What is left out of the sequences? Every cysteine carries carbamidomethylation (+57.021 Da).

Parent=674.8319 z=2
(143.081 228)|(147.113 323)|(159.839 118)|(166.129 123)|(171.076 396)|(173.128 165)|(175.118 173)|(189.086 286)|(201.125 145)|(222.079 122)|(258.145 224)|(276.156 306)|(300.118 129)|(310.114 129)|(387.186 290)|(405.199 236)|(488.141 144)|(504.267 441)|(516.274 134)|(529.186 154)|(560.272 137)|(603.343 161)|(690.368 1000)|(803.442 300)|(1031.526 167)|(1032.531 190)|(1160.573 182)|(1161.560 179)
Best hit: STENNISVVEEK (high)
Chemical formula: C55H93N15O24; Calculated monoisotopic mass: 1347.6518 Da; Bonds covered: 9 of 11; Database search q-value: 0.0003
Labelled peaks:
147.113 y1
276.156 y2
405.199 y3
504.267 y4
603.343 y5
690.368 y6
803.442 y7
1031.526 y9
516.274 y9++
1160.573 y10
189.086 b2
258.145 y2-H2O
387.186 y3-H2O
171.076 b2-H2O
300.118 b3-H2O
529.186 b5-NH3
173.128 int IS-CO
201.125 int IS
1032.531 y9 isotope

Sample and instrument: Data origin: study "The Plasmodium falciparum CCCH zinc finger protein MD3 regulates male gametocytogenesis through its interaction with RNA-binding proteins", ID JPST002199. The digesting enzyme was trypsin. Fragmentation was done with HCD.